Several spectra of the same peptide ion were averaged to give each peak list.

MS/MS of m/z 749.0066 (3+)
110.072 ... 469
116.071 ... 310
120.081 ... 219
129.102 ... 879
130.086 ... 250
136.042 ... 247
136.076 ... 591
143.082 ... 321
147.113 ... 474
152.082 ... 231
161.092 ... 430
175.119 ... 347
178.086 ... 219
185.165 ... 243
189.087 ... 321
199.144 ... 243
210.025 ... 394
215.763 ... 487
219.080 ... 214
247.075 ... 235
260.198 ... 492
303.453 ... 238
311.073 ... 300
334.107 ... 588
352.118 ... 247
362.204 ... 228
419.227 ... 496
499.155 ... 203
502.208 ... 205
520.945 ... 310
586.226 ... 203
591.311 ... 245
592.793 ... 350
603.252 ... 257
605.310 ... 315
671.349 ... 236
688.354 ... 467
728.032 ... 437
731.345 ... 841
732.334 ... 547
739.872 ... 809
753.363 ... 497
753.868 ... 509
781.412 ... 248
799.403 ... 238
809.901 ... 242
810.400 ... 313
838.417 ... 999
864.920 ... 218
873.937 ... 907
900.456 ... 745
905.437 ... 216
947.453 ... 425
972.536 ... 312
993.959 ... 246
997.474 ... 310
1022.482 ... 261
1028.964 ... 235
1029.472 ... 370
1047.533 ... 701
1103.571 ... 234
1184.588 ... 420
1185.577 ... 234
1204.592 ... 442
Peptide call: STM[Dioxidation]M[Oxidation]AGLSYAHFTQYGYLR
Assignment confidence: secure, 99%
Lower-ranked matches: none
Modified residues: dioxidation on M3 and oxidation on M4 | Intensity explained: 45% | Backbone bonds with an ion: 12 of 18 | Protein: MltA-interacting protein (mipA, P0A908) | Location: 107-125
Peak assignments:
110.072 ... 469 <imm H>
116.071 ... 310 <?>
120.081 ... 219 <imm F>
129.102 ... 879 <?>
130.086 ... 250 <?>
136.042 ... 247 <?>
136.076 ... 591 <imm Y>
143.082 ... 321 <?>
147.113 ... 474 <?>
152.082 ... 231 <?>
161.092 ... 430 <a2>
175.119 ... 347 <y1>
178.086 ... 219 <?>
185.165 ... 243 <?>
189.087 ... 321 <b2>
199.144 ... 243 <?>
210.025 ... 394 <?>
215.763 ... 487 <?>
219.080 ... 214 <?>
247.075 ... 235 <?>
260.198 ... 492 <?>
303.453 ... 238 <?>
311.073 ... 300 <?>
334.107 ... 588 <b3-H2O>
352.118 ... 247 <b3>
362.204 ... 228 <?>
419.227 ... 496 <?>
499.155 ... 203 <b4>
502.208 ... 205 <?>
520.945 ... 310 <?>
586.226 ... 203 <?>
591.311 ... 245 <?>
592.793 ... 350 <y9++>
603.252 ... 257 <?>
605.310 ... 315 <?>
671.349 ... 236 <y5>
688.354 ... 467 <?>
728.032 ... 437 <?>
731.345 ... 841 <?>
732.334 ... 547 <?>
739.872 ... 809 <?>
753.363 ... 497 <y12++>
753.868 ... 509 <y12++ isotope>
781.412 ... 248 <?>
799.403 ... 238 <y6>
809.901 ... 242 <y13++>
810.400 ... 313 <y13++ isotope>
838.417 ... 999 <y14++>
864.920 ... 218 <y15-H2O++>
873.937 ... 907 <y15++>
900.456 ... 745 <y7>
905.437 ... 216 <?>
947.453 ... 425 <y16++>
972.536 ... 312 <?>
993.959 ... 246 <?>
997.474 ... 310 <?>
1022.482 ... 261 <?>
1028.964 ... 235 <y17++>
1029.472 ... 370 <y17++ isotope>
1047.533 ... 701 <y8>
1103.571 ... 234 <?>
1184.588 ... 420 <y9>
1185.577 ... 234 <y9 isotope>
1204.592 ... 442 <?>

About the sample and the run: organism=Escherichia coli. MS2 fragmentation method: HCD.